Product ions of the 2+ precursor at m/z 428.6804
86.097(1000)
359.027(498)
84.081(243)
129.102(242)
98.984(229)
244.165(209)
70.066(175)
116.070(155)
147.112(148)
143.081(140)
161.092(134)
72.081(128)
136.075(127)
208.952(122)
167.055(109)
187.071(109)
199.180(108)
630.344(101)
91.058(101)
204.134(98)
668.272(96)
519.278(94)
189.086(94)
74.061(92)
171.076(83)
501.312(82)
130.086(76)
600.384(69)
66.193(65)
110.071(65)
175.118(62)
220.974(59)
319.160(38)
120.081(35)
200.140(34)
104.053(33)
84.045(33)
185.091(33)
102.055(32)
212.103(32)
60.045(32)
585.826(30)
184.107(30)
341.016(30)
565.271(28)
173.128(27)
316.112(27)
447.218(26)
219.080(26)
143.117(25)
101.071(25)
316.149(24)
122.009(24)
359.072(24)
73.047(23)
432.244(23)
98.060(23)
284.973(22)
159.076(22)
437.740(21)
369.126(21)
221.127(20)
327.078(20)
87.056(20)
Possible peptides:
  STC(+45.99)SLDGK	0.99
Monoisotopic mass: 855.3466 Da; Mass error: -0.5 ppm; Intensity explained: 42%; Protein: Killer toxin-resistance protein 5 (KRE5, P22023); Protein's organism: Saccharomyces cerevisiae; Precursor neutral mass: 855.346 Da
Peak labels: y1 +K (147.112); y2 +G (204.134); y3 +D (319.160); y4 +L (432.244); y5 +S (519.278); y6 +C(+45.99) (668.272); b2 +ST (189.086); y1-H2O (129.102); y1-NH3 (130.086); b2-H2O (171.076); a1 (60.045); a2 (161.092); internal SLD (316.149); imm. T (74.061); imm. K-NH3 (84.081); imm. L/I (86.097)

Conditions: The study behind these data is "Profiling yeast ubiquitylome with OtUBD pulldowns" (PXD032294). Sample organism: Saccharomyces cerevisiae. Digestion enzyme: trypsin. Instrument used: Q Exactive.